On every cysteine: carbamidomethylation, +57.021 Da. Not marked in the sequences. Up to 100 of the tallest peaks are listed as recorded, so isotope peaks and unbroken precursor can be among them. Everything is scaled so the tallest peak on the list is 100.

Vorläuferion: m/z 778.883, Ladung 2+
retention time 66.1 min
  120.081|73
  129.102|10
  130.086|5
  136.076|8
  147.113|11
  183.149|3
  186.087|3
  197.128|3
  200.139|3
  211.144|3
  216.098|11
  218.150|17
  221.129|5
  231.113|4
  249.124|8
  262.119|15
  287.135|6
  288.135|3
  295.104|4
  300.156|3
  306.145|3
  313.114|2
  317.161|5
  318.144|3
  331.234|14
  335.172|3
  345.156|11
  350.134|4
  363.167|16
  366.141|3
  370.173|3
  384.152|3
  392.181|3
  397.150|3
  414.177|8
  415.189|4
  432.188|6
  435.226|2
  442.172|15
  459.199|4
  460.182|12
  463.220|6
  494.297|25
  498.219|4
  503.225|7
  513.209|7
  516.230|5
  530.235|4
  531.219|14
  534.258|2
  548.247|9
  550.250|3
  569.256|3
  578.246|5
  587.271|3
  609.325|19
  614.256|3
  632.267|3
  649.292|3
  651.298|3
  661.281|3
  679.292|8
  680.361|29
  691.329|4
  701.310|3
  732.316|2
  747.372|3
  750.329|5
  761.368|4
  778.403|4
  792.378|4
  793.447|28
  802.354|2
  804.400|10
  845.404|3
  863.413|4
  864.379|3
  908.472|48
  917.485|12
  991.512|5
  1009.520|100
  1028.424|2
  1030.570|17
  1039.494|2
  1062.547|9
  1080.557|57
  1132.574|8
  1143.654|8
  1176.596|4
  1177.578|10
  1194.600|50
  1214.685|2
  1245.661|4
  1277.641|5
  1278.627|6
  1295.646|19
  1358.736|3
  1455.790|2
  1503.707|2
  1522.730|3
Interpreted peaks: imm. F 120.081, y1-H2O 129.102, y1-NH3 130.086, imm. Y 136.076, y1 147.113, int NA 186.087, y2-H2O 200.139, int TN 216.098, y2 218.150, int FT-CO 221.129, int FT-H2O 231.113, int FT 249.124, b3 262.119, int TNA 287.135, int GFT-H2O 288.135, int DLA 300.156, int GFT 306.145, y3 331.234, a4 335.172, b4-H2O 345.156, int ADY 350.134, b4 363.167, int DYL 392.181, b5-H2O 459.199, b5-NH3 460.182, int LADY 463.220, y4 494.297, b6-H2O 530.235, b6-NH3 531.219, b6 548.247, y5 609.325, b7-NH3 632.267, b7 649.292, y6 680.361, y7 793.447, y8 908.472, y9-H2O 991.512, y9 1009.520, y10-H2O 1062.547, y10 1080.557, y11-H2O 1176.596, y11-NH3 1177.578, y11 1194.600, y12-H2O 1277.641, y12-NH3 1278.627, y12 1295.646
Suggested sequence: GGFTNATDLADYLAK
Certainty: very high, 99%
Molecular formula: C69H105N17O24 | Share of listed intensity explained: 74% | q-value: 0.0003

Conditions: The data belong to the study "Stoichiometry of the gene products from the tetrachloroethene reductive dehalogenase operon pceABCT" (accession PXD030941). Digestion: trypsin. Spectra from Orbitrap Exploris 480.